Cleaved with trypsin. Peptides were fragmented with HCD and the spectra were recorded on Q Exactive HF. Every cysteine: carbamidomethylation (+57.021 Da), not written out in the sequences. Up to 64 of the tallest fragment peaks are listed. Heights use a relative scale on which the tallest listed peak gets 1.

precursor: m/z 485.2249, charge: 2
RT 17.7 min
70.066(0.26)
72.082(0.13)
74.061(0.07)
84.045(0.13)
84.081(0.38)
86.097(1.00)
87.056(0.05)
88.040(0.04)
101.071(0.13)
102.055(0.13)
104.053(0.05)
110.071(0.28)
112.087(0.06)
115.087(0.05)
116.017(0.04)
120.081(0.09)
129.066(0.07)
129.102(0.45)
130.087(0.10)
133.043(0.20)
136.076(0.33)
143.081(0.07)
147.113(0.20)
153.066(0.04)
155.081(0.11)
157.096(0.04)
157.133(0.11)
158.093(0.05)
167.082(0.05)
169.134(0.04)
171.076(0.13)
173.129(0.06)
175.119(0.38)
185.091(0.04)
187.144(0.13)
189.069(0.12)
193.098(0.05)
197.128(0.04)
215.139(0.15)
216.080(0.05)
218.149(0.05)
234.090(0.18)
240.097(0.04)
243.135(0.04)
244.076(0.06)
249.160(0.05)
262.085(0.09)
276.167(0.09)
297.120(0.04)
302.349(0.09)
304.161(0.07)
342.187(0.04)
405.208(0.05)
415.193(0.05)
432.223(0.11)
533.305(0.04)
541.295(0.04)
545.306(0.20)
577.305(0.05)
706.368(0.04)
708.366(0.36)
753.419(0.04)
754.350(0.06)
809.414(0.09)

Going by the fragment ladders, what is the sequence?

The neutral mass is 968.435 Da for the 2+ precursor at m/z 485.2249.

The y ions, taken from the C-terminus, build up from water plus a proton (19.018):
y1 175.119: +156.101 = R
y2 304.161: +129.042 = E
y3 432.223: +128.062 = Q
y4 545.306: +113.083 = L/I
y5 708.366: +163.060 = Y
y6 809.414: +101.048 = T
The gap from the last y ion to the whole peptide (MH+) is 160.03, which corresponds to C(+57.02)

Peptide: CTYLQER | calculated mass: 968.439 Da. Telling L from I takes more than these masses.

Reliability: very high, 99%
Fragment assignments: 74.061 (imm T); 84.045 (imm E-H2O); 86.097 (imm L/I); 101.071 (imm Q); 102.055 (imm E); 112.087 (imm R-NH3); 133.043 (a1); 136.076 (imm Y); 158.093 (y1-NH3); 175.119 (y1); 234.090 (a2); 244.076 (b2-H2O); 262.085 (b2); 304.161 (y2); 405.208 (y6++); 415.193 (y3-NH3); 432.223 (y3); 545.306 (y4); 708.366 (y5); 809.414 (y6)